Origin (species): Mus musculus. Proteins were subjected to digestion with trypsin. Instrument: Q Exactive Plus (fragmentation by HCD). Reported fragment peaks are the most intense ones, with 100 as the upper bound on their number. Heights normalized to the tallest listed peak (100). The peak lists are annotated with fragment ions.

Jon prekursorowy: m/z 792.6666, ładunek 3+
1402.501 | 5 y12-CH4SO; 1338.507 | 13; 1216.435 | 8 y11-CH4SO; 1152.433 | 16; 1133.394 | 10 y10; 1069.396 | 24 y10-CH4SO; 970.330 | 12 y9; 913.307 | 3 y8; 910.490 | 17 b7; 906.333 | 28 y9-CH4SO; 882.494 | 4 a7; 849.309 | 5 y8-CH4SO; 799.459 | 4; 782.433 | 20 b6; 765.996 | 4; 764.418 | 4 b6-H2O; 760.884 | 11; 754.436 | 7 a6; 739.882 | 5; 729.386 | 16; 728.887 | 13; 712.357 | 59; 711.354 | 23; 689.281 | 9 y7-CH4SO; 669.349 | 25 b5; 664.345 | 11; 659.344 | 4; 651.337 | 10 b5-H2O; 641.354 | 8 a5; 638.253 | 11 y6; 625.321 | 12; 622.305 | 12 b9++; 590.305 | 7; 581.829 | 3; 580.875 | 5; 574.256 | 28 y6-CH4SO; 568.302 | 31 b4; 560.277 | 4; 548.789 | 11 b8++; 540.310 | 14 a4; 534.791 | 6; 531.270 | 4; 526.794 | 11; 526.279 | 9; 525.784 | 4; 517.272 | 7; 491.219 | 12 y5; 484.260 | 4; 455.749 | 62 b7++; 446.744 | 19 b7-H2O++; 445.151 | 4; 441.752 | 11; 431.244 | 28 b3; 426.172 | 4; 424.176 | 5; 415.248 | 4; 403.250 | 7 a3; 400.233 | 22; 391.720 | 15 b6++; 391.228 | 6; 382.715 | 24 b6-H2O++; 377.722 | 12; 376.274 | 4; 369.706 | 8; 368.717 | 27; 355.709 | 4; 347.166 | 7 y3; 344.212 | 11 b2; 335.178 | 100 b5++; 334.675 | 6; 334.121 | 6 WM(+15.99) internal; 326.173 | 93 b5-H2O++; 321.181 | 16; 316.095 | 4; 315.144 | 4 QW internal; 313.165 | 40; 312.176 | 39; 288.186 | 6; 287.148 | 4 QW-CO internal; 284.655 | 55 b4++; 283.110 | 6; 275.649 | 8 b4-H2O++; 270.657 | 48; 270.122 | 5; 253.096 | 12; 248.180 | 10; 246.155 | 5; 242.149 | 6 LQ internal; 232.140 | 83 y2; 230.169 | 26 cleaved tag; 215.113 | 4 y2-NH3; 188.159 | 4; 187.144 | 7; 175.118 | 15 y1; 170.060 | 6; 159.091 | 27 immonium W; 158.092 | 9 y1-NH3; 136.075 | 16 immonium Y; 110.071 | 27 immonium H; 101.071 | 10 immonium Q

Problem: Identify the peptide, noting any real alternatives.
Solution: (+229.16)-GGSHTLQWM(+15.99)YGC(+57.02)DM(+15.99)GSDGR - 99%